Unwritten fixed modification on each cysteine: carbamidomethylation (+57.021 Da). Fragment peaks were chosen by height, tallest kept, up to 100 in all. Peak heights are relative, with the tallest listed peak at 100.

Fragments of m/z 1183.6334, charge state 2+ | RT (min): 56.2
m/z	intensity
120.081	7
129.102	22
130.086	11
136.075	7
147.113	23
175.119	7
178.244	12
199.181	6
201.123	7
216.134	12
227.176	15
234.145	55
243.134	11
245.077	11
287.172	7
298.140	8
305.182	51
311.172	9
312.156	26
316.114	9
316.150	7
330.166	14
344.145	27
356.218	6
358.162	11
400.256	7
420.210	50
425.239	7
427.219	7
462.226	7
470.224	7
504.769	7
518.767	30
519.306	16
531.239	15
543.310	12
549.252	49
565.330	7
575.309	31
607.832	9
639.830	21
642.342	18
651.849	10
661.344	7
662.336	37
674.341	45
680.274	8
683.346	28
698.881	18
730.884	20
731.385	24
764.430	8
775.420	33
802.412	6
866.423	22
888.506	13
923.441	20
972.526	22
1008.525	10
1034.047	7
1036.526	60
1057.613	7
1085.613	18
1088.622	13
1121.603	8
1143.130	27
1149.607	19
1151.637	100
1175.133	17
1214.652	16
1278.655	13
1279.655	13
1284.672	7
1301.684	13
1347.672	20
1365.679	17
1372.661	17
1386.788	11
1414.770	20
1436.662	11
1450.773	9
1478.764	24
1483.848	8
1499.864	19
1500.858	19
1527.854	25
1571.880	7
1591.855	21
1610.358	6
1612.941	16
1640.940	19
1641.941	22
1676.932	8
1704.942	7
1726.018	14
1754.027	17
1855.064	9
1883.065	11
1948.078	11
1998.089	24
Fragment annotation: 147.113 [y_1+], 234.145 [y_2+], 305.182 [y_3+], 420.210 [y_4+], 549.252 [y_5+], 662.336 [y_6+], 775.420 [y_7+], 888.506 [y_8+], 1088.622 [y_10+], 1500.858 [y_14+], 1571.880 [y_15+], 866.423 [b_7+], 923.441 [b_8+], 1036.526 [b_9+], 1149.607 [b_10+], 575.309 [b_10++], 1278.655 [b_11+], 639.830 [b_11++], 1365.679 [b_12+], 683.346 [b_12++], 1478.764 [b_13+], 1591.855 [b_14+], 1704.942 [b_15+], 129.102 [y_1-H2O+], 130.086 [y_1-NH3+], 216.134 [y_2-H2O+], 287.172 [y_3-H2O+], 531.239 [y_5-H2O+], 731.385 [b_6-CH4SO+], 972.526 [b_9-CH4SO+], 1085.613 [b_10-CH4SO+], 1214.652 [b_11-CH4SO+], 1301.684 [b_12-CH4SO+], 1347.672 [b_12-H2O+], 674.341 [b_12-H2O++], 1414.770 [b_13-CH4SO+], 730.884 [b_13-H2O++], 1527.854 [b_14-CH4SO+], 1640.940 [b_15-CH4SO+], 1754.027 [b_16-CH4SO+], 1883.065 [b_17-CH4SO+], 1998.089 [b_18-CH4SO+], 1008.525 [a_9+], 1450.773 [a_13+], 1676.932 [a_15+], 1151.637 [parent-CH4SO++], 1175.133 [parent-NH3++], 199.181 [internal II-CO], 201.123 [internal SL], 227.176 [internal II], 243.134 [internal IE], 245.077 [internal ED], 312.156 [internal IES-H2O], 316.114 [internal EDA], 330.166 [internal IES], 356.218 [internal IIE], 358.162 [internal IED], 136.075 [Y immonium], 1279.655 [b_11+ isotope], 1641.941 [b_15-CH4SO+ isotope]
Proposed peptide: RLYNM(ox)TAGIIESLLLIEDASK (0.50) / RLYNM(ox)TAGIIESLLLLEDASK (0.50)
Measured neutral mass: 2365.252 Da

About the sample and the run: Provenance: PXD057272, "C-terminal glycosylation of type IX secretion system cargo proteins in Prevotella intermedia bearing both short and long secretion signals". Sample origin: Prevotella intermedia ATCC 25611 = DSM 20706. Recorded for this sample: strain: ATCC 25611; medium: brain-heart infusion and tryptic soy broth with hemin, vitamin K and cysteine; time: 24 h growth. enzyme=trypsin. Recorded on Orbitrap Fusion Lumos.